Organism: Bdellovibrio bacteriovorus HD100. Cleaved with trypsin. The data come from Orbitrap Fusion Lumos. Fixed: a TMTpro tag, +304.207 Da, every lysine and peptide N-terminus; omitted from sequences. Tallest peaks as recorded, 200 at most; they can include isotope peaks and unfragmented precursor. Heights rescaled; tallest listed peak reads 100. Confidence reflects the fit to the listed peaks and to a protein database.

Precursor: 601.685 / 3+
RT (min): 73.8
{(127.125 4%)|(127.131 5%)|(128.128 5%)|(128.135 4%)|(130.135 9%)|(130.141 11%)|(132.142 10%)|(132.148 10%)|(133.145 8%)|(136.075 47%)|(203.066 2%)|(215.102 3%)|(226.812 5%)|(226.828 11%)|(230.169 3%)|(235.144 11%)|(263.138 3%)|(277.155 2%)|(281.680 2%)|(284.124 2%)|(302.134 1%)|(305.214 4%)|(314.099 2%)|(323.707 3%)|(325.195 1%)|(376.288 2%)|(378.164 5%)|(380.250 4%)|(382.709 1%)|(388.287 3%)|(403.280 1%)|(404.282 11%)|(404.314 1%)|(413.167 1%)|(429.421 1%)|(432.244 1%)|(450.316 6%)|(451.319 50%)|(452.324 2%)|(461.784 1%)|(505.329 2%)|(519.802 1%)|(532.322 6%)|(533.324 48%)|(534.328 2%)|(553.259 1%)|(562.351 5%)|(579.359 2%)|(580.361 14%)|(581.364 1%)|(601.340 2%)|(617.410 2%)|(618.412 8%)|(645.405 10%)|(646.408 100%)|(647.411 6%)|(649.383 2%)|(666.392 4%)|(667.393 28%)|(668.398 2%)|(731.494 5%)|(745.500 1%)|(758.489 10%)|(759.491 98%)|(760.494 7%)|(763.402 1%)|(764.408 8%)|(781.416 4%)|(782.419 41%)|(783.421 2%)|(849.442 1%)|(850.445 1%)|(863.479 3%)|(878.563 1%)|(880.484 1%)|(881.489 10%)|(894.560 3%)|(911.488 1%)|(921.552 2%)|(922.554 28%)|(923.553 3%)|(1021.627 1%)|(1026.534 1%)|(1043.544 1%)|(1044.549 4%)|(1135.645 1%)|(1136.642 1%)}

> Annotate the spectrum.
646.408 is b3, 759.491 is b4, 451.319 is y1, 533.324 is b2, 136.075 is imm(Y), 782.419 is y4, 667.393 is y3, 922.554 is b5, 580.361 is y2, 404.282 is b1, 130.141 is reporter, 235.144 is internal YV-CO, 881.489 is y5, 132.148 is reporter, 132.142 is reporter, 130.135 is reporter, 618.412 is a3, 133.145 is reporter, 764.408 is y4-H2O, 760.494 is b4 iso1, 647.411 is b3 iso1, 128.128 is reporter, 731.494 is a4, 562.351 is y2-H2O, 127.131 is reporter, 378.164 is internal YVD, 128.135 is reporter, 127.125 is reporter, 305.214 is whole tag, 1044.549 is y6, 215.102 is internal VD, 263.138 is internal YV, 894.560 is a5, 863.479 is y5-H2O, 923.553 is b5 iso1, 649.383 is y3-H2O, 534.328 is b2 iso1, 783.421 is y4 iso1, 277.155 is internal IY, 452.324 is y1 iso1, 668.398 is y3 iso1, 376.288 is a1, 281.680 is y2-H2O++, 203.066 is internal DS, 505.329 is a2, 284.124 is internal VDS-H2O, 302.134 is internal VDS, 1021.627 is b6, 1136.642 is b7, 382.709 is y4-H2O++, 1026.534 is y6-H2O, 581.364 is y2 iso1, 325.195 is y3-H2O++, 432.244 is y5-H2O++

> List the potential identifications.
VEIIYVDSEK, 0.99

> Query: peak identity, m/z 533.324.
m/z 533.324: b2, the first 2 residues (VE), charge 1+.

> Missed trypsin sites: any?
There are none.

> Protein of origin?
CTP synthase (pyrG, Q6MPP0), residues 323 to 332.